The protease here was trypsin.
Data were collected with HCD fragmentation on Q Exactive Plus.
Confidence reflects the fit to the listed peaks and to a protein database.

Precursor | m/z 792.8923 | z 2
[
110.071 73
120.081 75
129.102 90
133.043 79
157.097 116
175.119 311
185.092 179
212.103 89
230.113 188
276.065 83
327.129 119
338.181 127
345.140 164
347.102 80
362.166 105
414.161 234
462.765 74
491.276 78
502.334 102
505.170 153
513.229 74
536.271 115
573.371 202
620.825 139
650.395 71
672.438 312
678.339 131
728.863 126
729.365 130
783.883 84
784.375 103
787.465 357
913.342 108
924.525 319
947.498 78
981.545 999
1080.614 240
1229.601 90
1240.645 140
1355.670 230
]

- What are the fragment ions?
  110.071 = Imm-H | 129.102 = internal VG-CO | 133.043 = Imm-C(cam) | 157.097 = internal VG | 175.119 = y(1) | 212.103 = b(2)-H2O | 230.113 = b(2) | 276.065 = internal DC(cam) | 327.129 = b(3)-H2O | 345.140 = b(3) | 462.765 = y(8)²⁺ | 491.276 = y(9)²⁺ | 502.334 = y(4) | 505.170 = b(4) | 573.371 = y(5) | 620.825 = y(11)²⁺ | 672.438 = y(6) | 678.339 = y(12)²⁺ | 728.863 = y(13)²⁺ | 729.365 = y(13)²⁺ iso1 | 783.883 = precursor-H2O²⁺ | 784.375 = precursor-NH3²⁺ | 787.465 = y(7) | 913.342 = b(8) | 924.525 = y(8) | 981.545 = y(9) | 1080.614 = y(10) | 1240.645 = y(11) | 1355.670 = y(12)

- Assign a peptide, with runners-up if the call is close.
  (cam)-ATDC(cam)VGHDVATLLR (85%)

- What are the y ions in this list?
  y1, y4, y5, y6, y7, y8, y9, y10, y11, y12 and y13.